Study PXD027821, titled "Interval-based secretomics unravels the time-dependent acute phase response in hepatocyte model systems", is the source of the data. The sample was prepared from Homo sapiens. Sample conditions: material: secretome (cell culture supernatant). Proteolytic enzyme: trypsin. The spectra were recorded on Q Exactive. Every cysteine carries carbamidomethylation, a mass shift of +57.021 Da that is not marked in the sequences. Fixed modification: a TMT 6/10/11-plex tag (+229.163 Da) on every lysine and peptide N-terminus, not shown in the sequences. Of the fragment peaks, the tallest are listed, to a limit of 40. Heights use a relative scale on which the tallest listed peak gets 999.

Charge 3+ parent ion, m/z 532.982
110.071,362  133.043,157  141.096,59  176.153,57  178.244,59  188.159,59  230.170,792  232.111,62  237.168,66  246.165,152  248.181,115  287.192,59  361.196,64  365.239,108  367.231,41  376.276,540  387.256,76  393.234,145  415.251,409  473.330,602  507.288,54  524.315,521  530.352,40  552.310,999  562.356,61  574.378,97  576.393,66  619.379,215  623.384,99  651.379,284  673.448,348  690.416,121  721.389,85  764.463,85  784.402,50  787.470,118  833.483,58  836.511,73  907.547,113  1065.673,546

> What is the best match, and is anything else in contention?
{"GQHVICVTPK": 0.99}

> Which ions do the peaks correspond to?
110.071 imm H, 133.043 imm C(cam), 230.170 tag ion, 237.168 y2 2+, 287.192 b1, 376.276 y1, 387.256 a2, 415.251 b2, 473.330 y2, 524.315 a3, 552.310 b3, 574.378 y3, 623.384 a4, 651.379 b4, 673.448 y4, 764.463 b5, 833.483 y5

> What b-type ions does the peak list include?
b1, b2, b3, b4 and b5.